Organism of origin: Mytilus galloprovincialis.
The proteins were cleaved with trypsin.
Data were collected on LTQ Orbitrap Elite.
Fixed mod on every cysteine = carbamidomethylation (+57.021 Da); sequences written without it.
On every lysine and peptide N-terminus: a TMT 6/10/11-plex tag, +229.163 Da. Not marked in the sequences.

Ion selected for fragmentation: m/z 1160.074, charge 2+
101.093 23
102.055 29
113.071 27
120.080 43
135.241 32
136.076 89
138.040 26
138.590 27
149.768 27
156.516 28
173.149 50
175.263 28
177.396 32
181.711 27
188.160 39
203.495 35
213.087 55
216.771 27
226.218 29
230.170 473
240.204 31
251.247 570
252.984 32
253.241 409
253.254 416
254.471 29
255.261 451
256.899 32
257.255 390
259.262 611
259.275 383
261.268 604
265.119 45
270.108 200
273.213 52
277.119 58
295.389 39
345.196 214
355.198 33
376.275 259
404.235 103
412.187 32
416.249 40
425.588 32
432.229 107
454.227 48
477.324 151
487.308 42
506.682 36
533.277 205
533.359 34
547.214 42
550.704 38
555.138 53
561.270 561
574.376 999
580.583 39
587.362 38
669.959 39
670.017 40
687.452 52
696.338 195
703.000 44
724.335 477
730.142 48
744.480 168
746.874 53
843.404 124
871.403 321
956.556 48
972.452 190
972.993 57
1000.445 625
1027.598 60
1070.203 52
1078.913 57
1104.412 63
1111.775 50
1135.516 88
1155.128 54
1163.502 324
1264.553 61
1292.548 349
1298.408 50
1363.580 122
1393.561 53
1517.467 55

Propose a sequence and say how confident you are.
1) DSEYFEYEAPDGIPTK 0.99

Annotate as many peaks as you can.
376.275 y1 | 477.324 y2 | 574.376 y3 | 744.480 y5 | 956.556 y7 | 1027.598 y8 | 345.196 b1 | 432.229 b2 | 561.270 b3 | 724.335 b4 | 871.403 b5 | 1000.445 b6 | 1163.502 b7 | 1292.548 b8 | 1363.580 b9 | 404.235 a2 | 533.277 a3 | 696.338 a4 | 843.404 a5 | 972.452 a6 | 1135.516 a7 | 1264.553 a8 | 213.087 int(PD) | 270.108 int(PDG) | 277.119 int(FE) | 102.055 imm. E | 120.080 imm. F | 136.076 imm. Y | 230.170 intact tag

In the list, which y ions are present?
y1, y2, y3, y5, y7 and y8.

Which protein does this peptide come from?
Thioredoxin domain-containing protein 10 (MGAL_10B076775, A0A8B6BI16), residues 200 to 215.

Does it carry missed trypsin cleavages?
No missed cleavages.